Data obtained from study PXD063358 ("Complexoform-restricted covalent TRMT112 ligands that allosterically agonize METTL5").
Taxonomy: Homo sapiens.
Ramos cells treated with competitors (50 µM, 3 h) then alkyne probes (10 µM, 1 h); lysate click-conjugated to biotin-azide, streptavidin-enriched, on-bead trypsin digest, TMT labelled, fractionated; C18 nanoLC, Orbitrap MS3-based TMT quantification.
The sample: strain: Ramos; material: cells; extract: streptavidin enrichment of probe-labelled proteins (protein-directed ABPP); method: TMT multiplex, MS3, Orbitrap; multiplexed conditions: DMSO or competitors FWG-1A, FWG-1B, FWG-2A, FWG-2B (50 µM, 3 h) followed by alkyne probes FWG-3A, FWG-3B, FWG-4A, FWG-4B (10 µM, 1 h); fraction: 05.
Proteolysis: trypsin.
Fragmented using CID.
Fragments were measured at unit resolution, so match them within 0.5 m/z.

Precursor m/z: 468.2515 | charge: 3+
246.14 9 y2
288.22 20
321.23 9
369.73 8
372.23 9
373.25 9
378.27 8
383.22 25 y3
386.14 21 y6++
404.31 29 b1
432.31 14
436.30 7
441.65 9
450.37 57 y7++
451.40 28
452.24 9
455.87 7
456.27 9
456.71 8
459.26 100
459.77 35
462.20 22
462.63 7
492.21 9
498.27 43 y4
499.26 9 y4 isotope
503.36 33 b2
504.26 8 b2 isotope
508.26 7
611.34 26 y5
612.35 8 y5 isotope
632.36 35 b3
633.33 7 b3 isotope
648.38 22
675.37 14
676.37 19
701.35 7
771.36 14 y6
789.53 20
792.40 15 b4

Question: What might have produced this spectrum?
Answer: [TMTpro]-VVEC[Carbamidomethyl]LDHAR
Est. probability: 0.99

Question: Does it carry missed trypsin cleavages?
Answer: It has none.

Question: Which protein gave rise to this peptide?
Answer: Dual specificity protein kinase CLK3 (CLK3, P49761), residues 170 to 178.

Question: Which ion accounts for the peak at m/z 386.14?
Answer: The m/z 386.14 peak is y6++, meaning the last 6 residues (CLDHAR), charge 2+.